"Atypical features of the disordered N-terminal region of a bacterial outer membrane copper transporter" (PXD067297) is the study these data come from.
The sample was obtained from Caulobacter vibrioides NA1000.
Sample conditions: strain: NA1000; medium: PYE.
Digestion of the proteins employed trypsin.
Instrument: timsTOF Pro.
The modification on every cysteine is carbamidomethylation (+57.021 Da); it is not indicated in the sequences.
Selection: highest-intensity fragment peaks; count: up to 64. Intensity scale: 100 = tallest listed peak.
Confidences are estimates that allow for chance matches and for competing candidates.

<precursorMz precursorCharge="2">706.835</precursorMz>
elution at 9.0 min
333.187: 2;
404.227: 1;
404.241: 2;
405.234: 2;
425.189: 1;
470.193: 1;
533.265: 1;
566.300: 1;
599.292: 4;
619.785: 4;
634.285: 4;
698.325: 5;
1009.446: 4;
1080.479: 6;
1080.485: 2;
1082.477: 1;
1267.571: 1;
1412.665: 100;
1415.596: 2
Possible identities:
- SQHQNREEAWK (confidence 90%)
Mods: none
Elemental formula: C59H89N21O20
Monoisotopic mass: 1411.6593 Da
Share of listed intensity explained: 85%
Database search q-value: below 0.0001
Source protein: Peptide chain release factor 2 (prfB, B8GWM3)
Species: Caulobacter vibrioides
Measured neutral mass: 1411.655 Da
Order not fixed by the main ion series: S1-Q2, H3-E7, W10-K11
Peak assignments: y2+ at 333.187 | y3+ at 404.227 | y4+ at 533.265 | y9++ at 599.292 | prec-NH3++ at 698.325 | b8+ at 1009.446 | b9+ at 1080.479 | prec+ at 1412.665